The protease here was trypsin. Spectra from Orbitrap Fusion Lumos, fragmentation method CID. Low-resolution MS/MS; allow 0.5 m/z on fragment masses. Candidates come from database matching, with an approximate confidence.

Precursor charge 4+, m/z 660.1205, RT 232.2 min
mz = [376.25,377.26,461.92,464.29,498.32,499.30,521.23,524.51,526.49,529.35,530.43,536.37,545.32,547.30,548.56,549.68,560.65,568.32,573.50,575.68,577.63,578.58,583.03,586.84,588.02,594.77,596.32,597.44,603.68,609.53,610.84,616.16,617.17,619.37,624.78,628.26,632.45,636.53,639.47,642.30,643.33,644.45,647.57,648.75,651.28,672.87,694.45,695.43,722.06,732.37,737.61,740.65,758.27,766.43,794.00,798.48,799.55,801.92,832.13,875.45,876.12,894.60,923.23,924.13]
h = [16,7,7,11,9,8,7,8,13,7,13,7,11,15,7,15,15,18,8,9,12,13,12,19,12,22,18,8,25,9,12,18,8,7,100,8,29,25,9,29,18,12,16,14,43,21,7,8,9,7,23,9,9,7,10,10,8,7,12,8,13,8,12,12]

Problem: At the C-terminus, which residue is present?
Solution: Residue: lysine (K).

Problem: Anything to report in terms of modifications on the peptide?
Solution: Yes. Modification(s): a TMT 6/10/11-plex tag on the N-terminus and a TMT 6/10/11-plex tag on K19.

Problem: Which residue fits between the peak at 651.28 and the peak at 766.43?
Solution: Gap of 115.15 observed, consistent with residue mass 115.03 for aspartate (D).

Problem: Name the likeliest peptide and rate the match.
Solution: (tmt)-IVHTIEEIEGLISAHDQFK(tmt)
Confidence: 0.99

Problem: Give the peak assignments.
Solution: 376.25 [y1+], 461.92 [b6++], 526.49 [b7++], 583.03 [b8++], 624.78 [b15+++], 647.57 [b9++], 651.28 [y3+], 672.87 [y10++], 732.37 [b11++], 737.61 [y11++], 766.43 [y4+], 794.00 [y12++], 894.60 [a6+], 923.23 [y14++]